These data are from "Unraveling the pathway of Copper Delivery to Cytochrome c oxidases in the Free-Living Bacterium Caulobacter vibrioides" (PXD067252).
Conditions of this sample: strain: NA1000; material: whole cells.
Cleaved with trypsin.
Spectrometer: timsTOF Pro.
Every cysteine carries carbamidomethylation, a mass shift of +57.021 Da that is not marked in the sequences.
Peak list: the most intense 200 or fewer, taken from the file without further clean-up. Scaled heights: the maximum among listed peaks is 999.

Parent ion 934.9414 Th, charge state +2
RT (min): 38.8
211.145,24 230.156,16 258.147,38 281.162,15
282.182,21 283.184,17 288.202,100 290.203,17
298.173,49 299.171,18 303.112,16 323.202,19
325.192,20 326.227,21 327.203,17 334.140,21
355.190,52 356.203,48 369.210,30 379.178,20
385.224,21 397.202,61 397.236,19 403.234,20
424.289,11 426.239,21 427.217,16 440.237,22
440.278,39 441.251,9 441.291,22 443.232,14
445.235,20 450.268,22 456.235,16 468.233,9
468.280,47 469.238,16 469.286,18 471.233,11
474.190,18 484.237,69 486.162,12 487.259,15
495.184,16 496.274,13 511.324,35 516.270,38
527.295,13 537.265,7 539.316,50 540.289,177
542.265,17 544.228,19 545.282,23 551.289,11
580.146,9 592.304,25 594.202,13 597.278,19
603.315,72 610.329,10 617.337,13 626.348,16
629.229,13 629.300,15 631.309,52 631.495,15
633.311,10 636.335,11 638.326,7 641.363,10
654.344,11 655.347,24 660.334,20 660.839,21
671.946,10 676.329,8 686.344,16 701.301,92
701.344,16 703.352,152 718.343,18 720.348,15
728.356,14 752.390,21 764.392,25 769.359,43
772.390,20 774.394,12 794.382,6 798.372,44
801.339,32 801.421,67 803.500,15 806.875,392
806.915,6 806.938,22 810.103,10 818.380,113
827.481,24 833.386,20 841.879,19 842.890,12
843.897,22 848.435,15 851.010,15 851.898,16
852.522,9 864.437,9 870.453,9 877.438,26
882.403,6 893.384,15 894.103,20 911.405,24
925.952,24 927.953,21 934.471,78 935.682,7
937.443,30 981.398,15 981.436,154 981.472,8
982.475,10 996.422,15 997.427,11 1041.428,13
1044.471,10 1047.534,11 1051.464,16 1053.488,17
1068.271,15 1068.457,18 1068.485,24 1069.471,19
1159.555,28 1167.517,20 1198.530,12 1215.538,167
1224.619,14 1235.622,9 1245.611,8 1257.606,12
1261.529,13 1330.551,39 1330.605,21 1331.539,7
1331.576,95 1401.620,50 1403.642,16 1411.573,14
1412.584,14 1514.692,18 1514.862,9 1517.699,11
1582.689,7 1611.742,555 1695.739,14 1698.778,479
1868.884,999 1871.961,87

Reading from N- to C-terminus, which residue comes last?
The residue is arginine (R).

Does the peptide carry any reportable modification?
The answer is no.

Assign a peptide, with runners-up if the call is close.
  AVSPLADFSYDYHDLR | almost certain, 99%

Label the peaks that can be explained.
y2	288.202
y3	403.234
y4	540.289
y5	703.352
y6	818.380
y7	981.436
y8	1068.485
y9	1215.538
y10	1330.551
y11	1401.620
y11^2	701.301
y12	1514.692
y13	1611.742
y14	1698.778
b3	258.147
b5	468.280
b6	539.316
b7	654.344
b8	801.421
y3-H2O	385.224
y6-NH3	801.339
y8-NH3	1051.464
y9-NH3	1198.530
b5-H2O	450.268
b7-H2O	636.335
a6	511.324
a7	626.348
prec-H2O^2	925.952
prec	1868.884
int. PL	211.145
int. PLA	282.182
int. ADF	334.140
int. SPLA	369.210
int. PLADFS	631.309
b5 M+1	469.286

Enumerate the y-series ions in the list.
y2, y3, y4, y5, y6, y7, y8, y9, y10, y11, y12, y13 and y14.